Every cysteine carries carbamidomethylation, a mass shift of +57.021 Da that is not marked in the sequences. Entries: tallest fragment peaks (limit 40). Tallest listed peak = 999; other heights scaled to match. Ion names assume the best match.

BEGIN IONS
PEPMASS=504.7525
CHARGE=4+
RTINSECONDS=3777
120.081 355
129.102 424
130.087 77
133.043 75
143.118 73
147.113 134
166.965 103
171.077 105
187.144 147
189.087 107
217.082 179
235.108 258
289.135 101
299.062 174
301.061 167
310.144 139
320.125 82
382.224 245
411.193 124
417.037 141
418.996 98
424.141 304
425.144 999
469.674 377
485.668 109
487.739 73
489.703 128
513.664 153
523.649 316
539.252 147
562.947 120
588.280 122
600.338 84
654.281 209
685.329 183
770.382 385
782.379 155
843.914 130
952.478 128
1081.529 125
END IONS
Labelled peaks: 120.081 (F immonium), 129.102 (y(1)-H2O), 130.087 (y(1)-NH3), 133.043 (C(cam) immonium), 147.113 (y(1)), 187.144 (a(2)), 310.144 (y(2)), 320.125 (int(DFG)), 411.193 (y(3)), 539.252 (y(5)), 562.947 (y(15)^3+), 654.281 (y(6)), 685.329 (y(12)^2+), 770.382 (y(14)^2+), 782.379 (y(7)), 843.914 (y(15)^2+), 952.478 (y(9)), 1081.529 (y(10))
Proposed sequence: ITDFGLCKEGIKDGATM(+31.99)K
Estimated probability: 90%
Other candidates: none
Mods: dioxidation on M17; Monoisotopic mass: 2014.9704 Da; Backbone bonds with an ion: 11 of 17; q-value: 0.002; Protein: RAC-alpha serine/threonine-protein kinase (AKT1, P31749); Species: Homo sapiens; Order taken from the database: I1-D3, G5-L6, C7-K8, G10-I11, G14-A15

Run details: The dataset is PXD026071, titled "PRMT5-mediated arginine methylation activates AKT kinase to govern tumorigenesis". The sample derives from Homo sapiens. The sample: strain: HEK293T; material: cells; genotype: HA-AKT1 overexpression; time: 48 h post transfection; extract: HA immunoprecipitation, AKT1 gel band. The proteins were cleaved with trypsin. Run on Orbitrap Fusion Lumos, fragmented with HCD.